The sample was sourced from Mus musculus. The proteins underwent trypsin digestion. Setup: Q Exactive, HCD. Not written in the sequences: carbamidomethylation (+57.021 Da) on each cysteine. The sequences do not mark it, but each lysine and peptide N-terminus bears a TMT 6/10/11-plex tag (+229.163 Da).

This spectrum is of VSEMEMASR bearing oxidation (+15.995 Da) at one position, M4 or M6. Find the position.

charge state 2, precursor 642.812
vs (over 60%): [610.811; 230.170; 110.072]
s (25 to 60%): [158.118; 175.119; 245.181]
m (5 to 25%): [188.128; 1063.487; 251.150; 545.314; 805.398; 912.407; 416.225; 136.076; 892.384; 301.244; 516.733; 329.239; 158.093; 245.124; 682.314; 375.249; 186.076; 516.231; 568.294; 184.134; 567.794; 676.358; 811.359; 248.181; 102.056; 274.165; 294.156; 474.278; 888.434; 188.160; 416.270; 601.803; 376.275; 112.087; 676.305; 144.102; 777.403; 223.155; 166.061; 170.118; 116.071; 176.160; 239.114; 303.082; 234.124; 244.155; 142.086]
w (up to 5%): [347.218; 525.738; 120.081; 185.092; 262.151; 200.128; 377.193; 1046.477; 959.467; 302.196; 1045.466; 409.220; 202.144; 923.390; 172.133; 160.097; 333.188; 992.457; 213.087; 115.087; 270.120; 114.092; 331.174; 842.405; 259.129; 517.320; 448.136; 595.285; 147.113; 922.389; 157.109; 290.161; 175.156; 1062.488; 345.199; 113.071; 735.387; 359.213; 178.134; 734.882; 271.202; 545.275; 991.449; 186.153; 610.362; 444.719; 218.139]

With the modification at M6, the peptide reads VSEMEM[Oxidation]ASR. Agreement with b4 at 676.358 and b5 at 805.398 is found for M6 but not for M4.

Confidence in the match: 0.99
Peaks accounted for:
y1: 175.119
y2: 262.151
y3: 333.188
b1: 329.239
b2: 416.270
b3: 545.314
b4: 676.358
b5: 805.398
y1-H2O: 157.109
y1-NH3: 158.093
y2-NH3: 245.124
y4-CH4SO: 416.225
y6-CH4SO: 676.305
y8-CH4SO: 892.384
b6-CH4SO: 888.434
b7-CH4SO: 959.467
a1: 301.244
a3: 517.320
a5: 777.403
p-CH4SO^2: 610.811
imm. E: 102.056
imm. R-NH3: 112.087
tag ion: 230.170